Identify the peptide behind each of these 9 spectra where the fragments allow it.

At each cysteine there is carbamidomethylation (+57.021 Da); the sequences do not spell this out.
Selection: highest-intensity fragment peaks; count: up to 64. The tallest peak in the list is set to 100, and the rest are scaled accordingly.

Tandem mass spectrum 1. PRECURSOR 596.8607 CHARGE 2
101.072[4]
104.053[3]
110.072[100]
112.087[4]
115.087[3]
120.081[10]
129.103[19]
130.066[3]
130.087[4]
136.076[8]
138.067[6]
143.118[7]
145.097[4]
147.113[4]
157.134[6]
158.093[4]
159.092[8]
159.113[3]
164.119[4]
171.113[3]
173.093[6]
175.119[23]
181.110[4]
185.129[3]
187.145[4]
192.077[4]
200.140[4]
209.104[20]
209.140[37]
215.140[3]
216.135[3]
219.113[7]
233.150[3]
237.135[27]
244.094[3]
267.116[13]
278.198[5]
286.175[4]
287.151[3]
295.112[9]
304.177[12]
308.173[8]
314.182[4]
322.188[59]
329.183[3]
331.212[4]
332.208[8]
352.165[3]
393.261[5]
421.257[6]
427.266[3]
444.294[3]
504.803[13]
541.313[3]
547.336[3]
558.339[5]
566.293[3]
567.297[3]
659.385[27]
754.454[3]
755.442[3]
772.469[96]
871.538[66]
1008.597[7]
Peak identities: y1 +R 175.119, y3 +GV 331.212, y4 +L 444.294, y5 +N 558.339, y6 +T 659.385, y7 +L 772.469, y8 +V 871.538, y9 +H 1008.597, y9++ 504.803, b2 +LA 185.129, b3 +H 322.188, b4 +V 421.257, y1-NH3 158.093, y3-NH3 314.182, y4-NH3 427.266, y5-NH3 541.313, y7-H2O 754.454, y7-NH3 755.442, b3-H2O 304.177, a2 157.134, a4 393.261, int. LG-CO 143.118, int. LG 171.113, int. AH-CO 181.110, int. LT-CO 187.145, int. AH 209.104, int. HV-CO 209.140, int. LT 215.140, int. HV 237.135, int. AHV 308.173, int. LTN 329.183, imm. H 110.072, imm. R-NH3 112.087
Candidate peptides:
- LAHVLTNLGVR (0.99)
Precursor mass error: -1.6 ppm
Bonds covered: 8 of 10
From protein: Acetyl-coenzyme A synthetase (acu-5, P16929)
Residues: 138-148

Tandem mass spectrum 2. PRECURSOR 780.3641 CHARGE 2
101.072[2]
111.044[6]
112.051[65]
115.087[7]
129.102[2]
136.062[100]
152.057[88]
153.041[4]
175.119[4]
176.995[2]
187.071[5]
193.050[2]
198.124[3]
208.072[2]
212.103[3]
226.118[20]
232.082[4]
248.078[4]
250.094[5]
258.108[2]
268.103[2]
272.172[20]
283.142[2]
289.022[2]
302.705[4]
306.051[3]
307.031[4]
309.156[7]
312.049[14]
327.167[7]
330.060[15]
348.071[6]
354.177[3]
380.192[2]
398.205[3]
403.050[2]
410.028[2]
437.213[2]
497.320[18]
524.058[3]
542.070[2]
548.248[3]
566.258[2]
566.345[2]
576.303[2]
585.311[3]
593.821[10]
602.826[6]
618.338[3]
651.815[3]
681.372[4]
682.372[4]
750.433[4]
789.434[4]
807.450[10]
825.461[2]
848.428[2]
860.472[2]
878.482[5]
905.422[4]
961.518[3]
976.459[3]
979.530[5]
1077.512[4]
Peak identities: y1 +R 175.119, y2 +P 272.172, y4 +PK 497.320, y8 905.422, y9 +A 976.459, y10 +T 1077.512, y12++ +PQ 651.815, b2 +EG 187.071, b3 +A 258.108, y5-H3PO4 566.345, y7-H3PO4 750.433, y8-H3PO4 807.450, y9-H3PO4 878.482, y10-H3PO4 979.530, y12-H3PO4++ 602.826, b6-H2O 566.258, imm. Q 101.072
Candidate peptides:
- EGAPQTAGPSS[Phospho]PKPR (0.95)
Precursor mass error: -0.3 ppm
Bonds covered: 8 of 14
From protein: Serine/threonine-protein kinase apg-1 (apg-1, Q7RX99)
Residues: 379-393

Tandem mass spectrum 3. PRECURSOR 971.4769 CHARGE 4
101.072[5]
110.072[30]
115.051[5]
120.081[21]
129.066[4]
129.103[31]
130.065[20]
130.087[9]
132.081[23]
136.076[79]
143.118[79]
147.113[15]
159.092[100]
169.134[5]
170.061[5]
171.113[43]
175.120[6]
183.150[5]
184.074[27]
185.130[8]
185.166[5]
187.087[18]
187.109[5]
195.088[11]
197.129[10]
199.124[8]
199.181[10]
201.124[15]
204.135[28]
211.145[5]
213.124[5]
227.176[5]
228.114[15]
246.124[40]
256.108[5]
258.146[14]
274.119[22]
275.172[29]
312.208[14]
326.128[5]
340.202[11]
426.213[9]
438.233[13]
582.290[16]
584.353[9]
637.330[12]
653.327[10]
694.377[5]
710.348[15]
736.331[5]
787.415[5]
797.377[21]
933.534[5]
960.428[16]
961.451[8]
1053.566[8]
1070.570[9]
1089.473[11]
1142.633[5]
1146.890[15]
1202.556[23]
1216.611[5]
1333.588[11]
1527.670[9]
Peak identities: y1 +K 147.113, y2 +G 204.135, y3 +A 275.172, y4 +Y 438.233, y6 +GS 582.290, y7 +A 653.327, y8 +G 710.348, y9 +S 797.377, y11 +EY 1089.473, y12 +L 1202.556, b2 +GL 171.113, b3 +S 258.146, y1-H2O 129.103, y1-NH3 130.087, y2-NH3 187.109, b4-H2O 426.213, a2 143.118, int. GA-CO 101.072, int. GG 115.051, int. GA 129.066, int. GH 195.088, int. LI-CO 199.181, int. LS 201.124, int. LI 227.176, int. SW-CO 246.124, int. SW-H2O 256.108, int. SW 274.119, imm. H 110.072, imm. Y 136.076, imm. W 159.092
Candidate peptides:
- GLSWGGSLIRPEATGYGLVYYVGHM[Oxidation]LEYSGAGSYAGK (0.90)
Precursor mass error: +1.6 ppm
Bonds covered: 12 of 36
From protein: NADP-specific glutamate dehydrogenase (gdh, P00369)
Residues: 184-220

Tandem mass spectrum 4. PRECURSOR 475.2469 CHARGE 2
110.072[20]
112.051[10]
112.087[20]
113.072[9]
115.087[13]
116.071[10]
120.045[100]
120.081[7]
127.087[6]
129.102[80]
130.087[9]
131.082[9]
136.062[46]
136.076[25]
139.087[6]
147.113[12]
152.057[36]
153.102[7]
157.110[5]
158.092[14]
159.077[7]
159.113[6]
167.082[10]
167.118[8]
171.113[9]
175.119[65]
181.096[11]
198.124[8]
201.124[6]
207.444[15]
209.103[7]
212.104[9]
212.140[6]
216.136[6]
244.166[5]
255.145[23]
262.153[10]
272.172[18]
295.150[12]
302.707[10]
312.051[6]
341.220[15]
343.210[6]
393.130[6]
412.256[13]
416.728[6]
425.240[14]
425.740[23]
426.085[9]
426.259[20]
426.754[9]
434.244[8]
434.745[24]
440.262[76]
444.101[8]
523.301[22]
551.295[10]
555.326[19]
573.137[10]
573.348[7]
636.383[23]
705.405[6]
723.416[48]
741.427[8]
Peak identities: y1 +R 175.119, y2 +P 272.172, y3 +A 343.210, y4 +P 440.262, b2 +KS 216.136, y1-H2O 157.110, y1-NH3 158.092, y2-NH3 255.145, y5-H3PO4 523.301, y5-H3PO4++ 262.153, y6-H3PO4 636.383, y7-H3PO4 723.416, b2-H2O 198.124, b4-H3PO4 412.256, precursor-H3PO4++ 426.259, imm. R-NH3 112.087
Candidate peptides:
- KSLT[Phospho]PAPR (0.99)
Precursor mass error: -0.1 ppm
Bonds covered: 5 of 7
From protein: CENP-C homolog (cen-c, Q7RV28)
Residues: 375-382

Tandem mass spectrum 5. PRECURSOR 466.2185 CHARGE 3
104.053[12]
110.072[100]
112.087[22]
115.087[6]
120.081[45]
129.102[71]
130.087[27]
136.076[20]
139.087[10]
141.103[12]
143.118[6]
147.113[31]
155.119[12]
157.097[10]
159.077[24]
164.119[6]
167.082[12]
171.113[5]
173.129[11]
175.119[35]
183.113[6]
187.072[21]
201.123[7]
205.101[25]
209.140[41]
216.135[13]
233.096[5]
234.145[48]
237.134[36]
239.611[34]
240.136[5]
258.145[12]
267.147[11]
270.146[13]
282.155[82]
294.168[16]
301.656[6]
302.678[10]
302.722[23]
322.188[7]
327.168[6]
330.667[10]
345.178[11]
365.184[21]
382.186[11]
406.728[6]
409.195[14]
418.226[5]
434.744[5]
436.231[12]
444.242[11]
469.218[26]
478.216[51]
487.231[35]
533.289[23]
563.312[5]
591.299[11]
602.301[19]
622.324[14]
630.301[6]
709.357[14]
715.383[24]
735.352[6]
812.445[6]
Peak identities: y1 +R 175.119, y2 +F 322.188, y3 +N 436.231, y4 +P 533.289, y4++ 267.147, y10++ 630.301, b2 +HV 237.134, b4 +YS 487.231, y5-H3PO4 602.301, y5-H3PO4++ 301.656, y6-H3PO4 715.383, y7-H3PO4 812.445, y7-H3PO4++ 406.728, b3-H2O 382.186, b4-H2O 469.218, a2 209.140, imm. H 110.072, imm. R-NH3 112.087, imm. F 120.081, imm. Y 136.076
Candidate peptides:
- HVYSPLS[Phospho]PNFR (0.99)
Precursor mass error: +0.0 ppm
Bonds covered: 7 of 10
From protein: Uncharacterized protein (NCU01944, Q7SDZ2)
Residues: 75-85

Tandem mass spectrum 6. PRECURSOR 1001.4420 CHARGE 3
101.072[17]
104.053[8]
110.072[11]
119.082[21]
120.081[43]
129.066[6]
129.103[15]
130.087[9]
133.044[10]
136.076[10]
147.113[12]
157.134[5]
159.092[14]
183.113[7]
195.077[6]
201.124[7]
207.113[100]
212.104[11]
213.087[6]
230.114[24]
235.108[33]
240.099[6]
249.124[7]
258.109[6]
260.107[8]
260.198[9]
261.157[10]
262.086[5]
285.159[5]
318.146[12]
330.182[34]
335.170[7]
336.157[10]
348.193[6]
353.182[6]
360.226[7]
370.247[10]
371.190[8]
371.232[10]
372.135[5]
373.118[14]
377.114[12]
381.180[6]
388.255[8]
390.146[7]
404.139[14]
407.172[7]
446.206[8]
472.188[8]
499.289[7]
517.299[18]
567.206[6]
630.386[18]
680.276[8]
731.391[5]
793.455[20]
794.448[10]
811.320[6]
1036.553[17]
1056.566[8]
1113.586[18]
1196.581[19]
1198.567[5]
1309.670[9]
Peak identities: y1 +K 147.113, y2 +L 260.198, y3 +Q 388.255, y4 +E 517.299, y5 +L 630.386, y6 +Y 793.455, y8 +GW 1036.553, y9 +C 1196.581, y10 +I 1309.670, b2 +SF 235.108, b3 +T 336.157, y1-H2O 129.103, y1-NH3 130.087, y3-H2O 370.247, y3-NH3 371.232, y4-H2O 499.289, b3-H2O 318.146, b4-H2O 446.206, a2 207.113, int. TQ-H2O 212.104, int. TQ 230.114, int. EQ-H2O 240.099, int. FT 249.124, int. EQ 258.109, int. MQ 260.107, int. TQC-H2O 372.135, int. TQC 390.146, int. CGW 404.139, int. GWY 407.172, int. CGWY 567.206, imm. Q 101.072, imm. M 104.053, imm. H 110.072, imm. F 120.081, imm. C(cam) 133.044, imm. Y 136.076, imm. W 159.092
Candidate peptides:
- SFTQCMDQHQGNMQICGWYLEQLK (0.90)
Precursor mass error: +2.1 ppm
Bonds covered: 11 of 23
From protein: CHCH domain-containing protein (NCU16329, V5IQH8)
Residues: 119-142

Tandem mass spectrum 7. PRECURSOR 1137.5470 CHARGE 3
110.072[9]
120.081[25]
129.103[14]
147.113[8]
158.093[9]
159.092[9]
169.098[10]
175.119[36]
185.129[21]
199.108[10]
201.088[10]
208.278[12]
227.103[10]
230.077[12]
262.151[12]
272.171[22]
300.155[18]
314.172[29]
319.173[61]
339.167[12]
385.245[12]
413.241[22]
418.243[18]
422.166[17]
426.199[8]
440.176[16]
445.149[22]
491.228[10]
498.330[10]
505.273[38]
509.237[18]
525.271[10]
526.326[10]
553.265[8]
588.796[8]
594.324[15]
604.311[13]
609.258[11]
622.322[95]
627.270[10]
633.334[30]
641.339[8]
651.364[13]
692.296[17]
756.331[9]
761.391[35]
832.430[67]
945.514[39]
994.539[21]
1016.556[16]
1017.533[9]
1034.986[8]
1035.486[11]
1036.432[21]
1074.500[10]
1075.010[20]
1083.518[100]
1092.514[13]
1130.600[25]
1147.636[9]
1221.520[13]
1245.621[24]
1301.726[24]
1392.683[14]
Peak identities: y1 +R 175.119, y2 +S 262.151, y3 +G 319.173, y4 +V 418.243, y5 +S 505.273, y6 +Q 633.334, y7 +Q 761.391, y8 +A 832.430, y9 +L 945.514, y10 +A 1016.556, y11 +N 1130.600, y13 +FD 1392.683, y21++ 1034.986, y22++ +P 1083.518, b2 +LA 185.129, b3 +E 314.172, b4 +V 413.241, b5 +L 526.326, b12 1245.621, y1-NH3 158.093, y22-H2O++ 1074.500, y22-NH3++ 1075.010, b12-H3PO4 1147.636, a4 385.245, a5 498.330, int. PT 199.108, int. AE 201.088, int. DN 230.077, int. AEV 300.155, int. PPGS 339.167, int. PPGSS 426.199, imm. F 120.081, y21++ isotope 1035.486
Candidate peptides:
- LAEVLPS[Phospho]PTSGIPPGSSGGSFFDNALAQQSVGSR (0.80)
- LAEVLPSPTS[Phospho]GIPPGSSGGSFFDNALAQQSVGSR (0.10)
- LAEVLPSPT[Phospho]SGIPPGSSGGSFFDNALAQQSVGSR (0.05)
From protein: PSP1 domain-containing protein (NCU01777, Q1K5Q2)
Residues: 158-191

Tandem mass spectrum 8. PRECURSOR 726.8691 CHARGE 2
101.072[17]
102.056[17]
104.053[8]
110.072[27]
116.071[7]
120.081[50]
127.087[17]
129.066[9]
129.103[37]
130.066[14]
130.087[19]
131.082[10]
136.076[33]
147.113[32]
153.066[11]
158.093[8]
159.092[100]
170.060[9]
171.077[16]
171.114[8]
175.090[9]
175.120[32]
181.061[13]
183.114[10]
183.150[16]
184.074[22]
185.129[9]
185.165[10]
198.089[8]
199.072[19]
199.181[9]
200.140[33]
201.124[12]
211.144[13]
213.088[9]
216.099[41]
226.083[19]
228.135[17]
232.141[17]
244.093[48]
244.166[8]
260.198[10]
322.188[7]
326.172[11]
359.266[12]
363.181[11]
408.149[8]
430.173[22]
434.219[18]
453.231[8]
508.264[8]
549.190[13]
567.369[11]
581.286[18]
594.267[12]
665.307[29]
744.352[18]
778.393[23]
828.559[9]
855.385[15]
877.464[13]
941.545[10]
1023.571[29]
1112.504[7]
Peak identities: y1 +K 147.113, y3 +LV 359.266, y9 1023.571, b2 +NE 244.093, b3 +W 430.173, y1-H2O 129.103, y1-NH3 130.087, b2-H2O 226.083, a2 216.099, int. HAL 322.188, int. PDL 326.172, int. LMHA 453.231, int. PDLMHA 665.307, imm. E 102.056, imm. M 104.053, imm. H 110.072, imm. W 159.092
Candidate peptides:
- NEWPDLMHALVK (0.90)
Precursor mass error: +0.4 ppm
Bonds covered: 4 of 11
From protein: Importin-95 (NCU02011, Q7SFM1)
Residues: 130-141

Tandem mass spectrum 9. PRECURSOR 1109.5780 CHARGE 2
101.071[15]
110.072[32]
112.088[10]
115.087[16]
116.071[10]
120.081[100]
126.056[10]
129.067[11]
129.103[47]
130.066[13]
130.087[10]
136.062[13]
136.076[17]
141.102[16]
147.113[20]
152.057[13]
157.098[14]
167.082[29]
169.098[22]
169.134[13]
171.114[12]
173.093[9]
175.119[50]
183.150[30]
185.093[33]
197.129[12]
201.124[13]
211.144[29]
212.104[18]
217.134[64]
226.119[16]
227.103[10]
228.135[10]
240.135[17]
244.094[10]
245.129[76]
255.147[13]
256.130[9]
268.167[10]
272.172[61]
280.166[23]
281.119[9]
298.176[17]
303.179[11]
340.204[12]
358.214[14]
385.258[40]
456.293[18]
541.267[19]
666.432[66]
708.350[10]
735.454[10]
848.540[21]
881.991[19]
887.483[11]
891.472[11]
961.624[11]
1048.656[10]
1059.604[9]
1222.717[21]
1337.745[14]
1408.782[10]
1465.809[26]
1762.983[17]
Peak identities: y1 +R 175.119, y2 +P 272.172, y3 +L 385.258, y4 +A 456.293, y6 +PL 666.432, y9 +LIS[Phospho] 1059.604, b2 +FP 245.129, b3 +L 358.214, y2-NH3 255.147, y7-H3PO4 735.454, y8-H3PO4 848.540, y9-H3PO4 961.624, y10-H3PO4 1048.656, y12-H3PO4 1222.717, y13-H3PO4 1337.745, y14-H3PO4 1408.782, y15-H3PO4 1465.809, y18-H3PO4 1762.983, y18-H3PO4++ 881.991, b3-H2O 340.204, a2 217.134, int. GA-CO 101.071, int. GA 129.067, int. PS-CO 157.098, int. PS-H2O 167.082, int. LG 171.114, int. PL-CO 183.150, int. PS 185.093, int. SL 201.124, int. PL 211.144, int. GAD 244.094, int. LPS-H2O 280.166, int. LPS 298.176, int. PSLGAD 541.267, imm. R-NH3 112.088, imm. F 120.081
Candidate peptides:
- FPLPSLGADSSSLIS[Phospho]PLALPR (0.99)
Precursor mass error: -1.4 ppm
Bonds covered: 8 of 20
From protein: Uncharacterized protein (NCU01944, Q7SDZ2)
Residues: 26-46

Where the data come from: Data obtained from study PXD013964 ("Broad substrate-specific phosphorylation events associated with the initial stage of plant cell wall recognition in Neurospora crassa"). organism=Neurospora crassa. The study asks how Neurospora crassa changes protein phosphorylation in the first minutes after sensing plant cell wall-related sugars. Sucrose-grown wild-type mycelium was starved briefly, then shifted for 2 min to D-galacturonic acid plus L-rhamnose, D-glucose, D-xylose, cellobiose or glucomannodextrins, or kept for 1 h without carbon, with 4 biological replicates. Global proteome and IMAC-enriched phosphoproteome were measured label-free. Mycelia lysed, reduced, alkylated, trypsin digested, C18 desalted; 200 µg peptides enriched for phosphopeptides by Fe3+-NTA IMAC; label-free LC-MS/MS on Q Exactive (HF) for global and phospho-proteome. The protein sample was treated with trypsin for digestion.